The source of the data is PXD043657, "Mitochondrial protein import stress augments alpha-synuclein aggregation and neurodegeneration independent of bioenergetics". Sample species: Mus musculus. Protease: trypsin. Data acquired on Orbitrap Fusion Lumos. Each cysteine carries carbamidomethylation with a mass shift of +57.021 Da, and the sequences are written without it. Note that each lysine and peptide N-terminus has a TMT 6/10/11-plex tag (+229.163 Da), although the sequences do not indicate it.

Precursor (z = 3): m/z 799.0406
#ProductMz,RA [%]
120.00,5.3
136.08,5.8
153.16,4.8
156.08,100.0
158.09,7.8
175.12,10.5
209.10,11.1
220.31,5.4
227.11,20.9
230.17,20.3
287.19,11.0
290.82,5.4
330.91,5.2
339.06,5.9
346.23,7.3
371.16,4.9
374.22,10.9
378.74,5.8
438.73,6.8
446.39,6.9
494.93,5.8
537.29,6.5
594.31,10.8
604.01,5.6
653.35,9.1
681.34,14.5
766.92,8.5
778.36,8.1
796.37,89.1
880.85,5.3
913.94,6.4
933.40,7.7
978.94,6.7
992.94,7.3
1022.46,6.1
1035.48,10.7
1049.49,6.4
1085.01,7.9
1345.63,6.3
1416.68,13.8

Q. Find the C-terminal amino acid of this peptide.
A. Histidine (H)

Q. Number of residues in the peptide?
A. 19 amino acid residues.

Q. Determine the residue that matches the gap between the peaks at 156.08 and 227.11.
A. The spacing comes out at 71.03. That corresponds to alanine (A), residue mass 71.04.

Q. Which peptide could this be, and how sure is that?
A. GSYGSDPEEEEYRQQLAAH (confidence 0.99)

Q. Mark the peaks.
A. immonium Y 136.08 | y1 156.08 | y2-H2O 209.10 | y2 227.11 | intact tag 230.17 | b1 287.19 | a2 346.23 | b2 374.22 | b3 537.29 | b4 594.31 | a5 653.35 | b5 681.34 | b6-H2O 778.36 | b6 796.37 | b15^2+ 992.94 | b8 1022.46 | b16^2+ 1049.49 | b17^2+ 1085.01

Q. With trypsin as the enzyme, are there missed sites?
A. Cleavage was missed after R13, for a total of 1.